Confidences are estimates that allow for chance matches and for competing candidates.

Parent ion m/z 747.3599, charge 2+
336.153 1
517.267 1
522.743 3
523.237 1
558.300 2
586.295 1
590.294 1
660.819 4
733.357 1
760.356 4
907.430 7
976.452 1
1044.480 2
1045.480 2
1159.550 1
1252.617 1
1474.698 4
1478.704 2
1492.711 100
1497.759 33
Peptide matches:
- TAYLHFNENVQ[Deamidated]R via the M+1 peak, 0.70
- something unlisted, 0.30
Observed mass: 1492.705 Da (M+1 peak)
Peak assignments: 1492.711 -> precursor, 907.430 -> y7, 760.356 -> y6, 660.819 -> y10^2, 522.743 -> y8^2, 1045.480 -> y8 13C, 558.300 -> a5, 1044.480 -> y8, 733.357 -> b6, 976.452 -> b8, 336.153 -> b3, 586.295 -> b5, 517.267 -> y4

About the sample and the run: The protease here was trypsin. Fragment spectra were generated by CID and measured on timsTOF Pro.